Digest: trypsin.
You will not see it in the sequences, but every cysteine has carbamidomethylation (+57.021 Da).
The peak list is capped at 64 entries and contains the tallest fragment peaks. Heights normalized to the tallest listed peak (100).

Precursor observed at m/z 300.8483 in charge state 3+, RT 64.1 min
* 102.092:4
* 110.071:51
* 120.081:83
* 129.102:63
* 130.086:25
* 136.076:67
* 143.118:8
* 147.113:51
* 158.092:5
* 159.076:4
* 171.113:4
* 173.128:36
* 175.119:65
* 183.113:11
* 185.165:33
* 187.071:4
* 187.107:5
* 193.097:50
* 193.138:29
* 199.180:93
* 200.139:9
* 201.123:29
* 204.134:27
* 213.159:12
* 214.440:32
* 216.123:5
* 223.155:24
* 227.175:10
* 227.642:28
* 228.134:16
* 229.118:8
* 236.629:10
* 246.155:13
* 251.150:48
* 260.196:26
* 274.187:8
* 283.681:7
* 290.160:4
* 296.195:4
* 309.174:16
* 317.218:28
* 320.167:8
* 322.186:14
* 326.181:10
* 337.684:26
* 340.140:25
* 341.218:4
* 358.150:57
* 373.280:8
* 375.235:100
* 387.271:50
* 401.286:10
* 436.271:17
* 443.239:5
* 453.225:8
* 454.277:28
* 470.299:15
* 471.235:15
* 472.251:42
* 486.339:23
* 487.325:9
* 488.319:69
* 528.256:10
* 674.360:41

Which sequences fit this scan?
LIGYHLGK (confidence 0.99)

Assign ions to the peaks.
- 110.071: imm. H
- 129.102: y(1)-H2O
- 130.086: y(1)-NH3
- 136.076: imm. Y
- 147.113: y(1)
- 187.107: y(2)-NH3
- 199.180: a(2)
- 204.134: y(2)
- 227.175: b(2)
- 227.642: y(4)²⁺
- 309.174: y(5)²⁺
- 317.218: y(3)
- 337.684: y(6)²⁺
- 358.150: internal GYH
- 454.277: y(4)
- 471.235: internal IGYH
- 674.360: y(6)

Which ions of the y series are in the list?
y1, y2, y3, y4, y5 and y6.

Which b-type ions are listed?
b2.